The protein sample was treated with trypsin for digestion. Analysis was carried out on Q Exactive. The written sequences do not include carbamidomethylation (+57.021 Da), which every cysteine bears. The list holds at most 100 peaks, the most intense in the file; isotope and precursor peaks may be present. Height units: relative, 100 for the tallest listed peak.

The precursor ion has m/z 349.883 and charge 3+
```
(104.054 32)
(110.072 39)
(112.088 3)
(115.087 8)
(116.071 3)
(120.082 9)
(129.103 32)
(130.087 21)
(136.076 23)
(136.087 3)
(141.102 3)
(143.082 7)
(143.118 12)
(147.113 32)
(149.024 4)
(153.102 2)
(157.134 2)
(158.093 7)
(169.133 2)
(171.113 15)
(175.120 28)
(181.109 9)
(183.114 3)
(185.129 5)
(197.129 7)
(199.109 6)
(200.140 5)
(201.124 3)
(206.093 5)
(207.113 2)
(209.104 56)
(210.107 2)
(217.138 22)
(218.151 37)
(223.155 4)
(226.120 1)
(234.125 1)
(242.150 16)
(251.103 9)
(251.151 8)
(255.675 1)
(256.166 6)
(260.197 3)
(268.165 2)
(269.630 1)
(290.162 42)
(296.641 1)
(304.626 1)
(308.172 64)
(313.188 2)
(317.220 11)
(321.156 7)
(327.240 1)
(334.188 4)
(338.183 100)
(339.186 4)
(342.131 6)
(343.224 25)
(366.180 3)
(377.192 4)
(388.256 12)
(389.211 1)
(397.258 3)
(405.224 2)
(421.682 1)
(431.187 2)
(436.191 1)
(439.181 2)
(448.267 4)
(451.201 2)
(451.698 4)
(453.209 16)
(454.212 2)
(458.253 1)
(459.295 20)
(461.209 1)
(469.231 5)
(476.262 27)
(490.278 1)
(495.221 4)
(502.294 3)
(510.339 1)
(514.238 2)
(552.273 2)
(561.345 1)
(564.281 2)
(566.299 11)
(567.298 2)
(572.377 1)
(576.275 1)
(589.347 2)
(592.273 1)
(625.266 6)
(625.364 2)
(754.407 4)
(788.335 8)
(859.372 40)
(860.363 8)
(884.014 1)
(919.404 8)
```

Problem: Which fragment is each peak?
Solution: 147.113 y1+, 218.151 y2+, 317.220 y3+, 388.256 y4+, 459.295 y5+, 572.377 y6+, 209.104 b2+, 308.172 b3+, 405.224 b4+, 476.262 b5+, 589.347 b6+, 129.103 y1-H2O+, 130.087 y1-NH3+, 200.140 y2-H2O+, 201.124 y2-NH3+, 290.162 b3-H2O+, 458.253 b5-H2O+, 181.109 a2+, 448.267 a5+, 242.150 int(AAV), 256.166 int(AIA), 268.165 int(AVP), 313.188 int(AAVA), 110.072 immonium H, 210.107 b2+ isotope

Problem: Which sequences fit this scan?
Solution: HAVPAIAAVAK
Confidence: 0.99
Probable co-eluting peptide: TPPEDLHLK (3+, m/z 350.53): 199.109 b2+, 260.197 y2+, 397.258 y3+, 510.339 y4+, 625.364 y5+, 754.407 y6+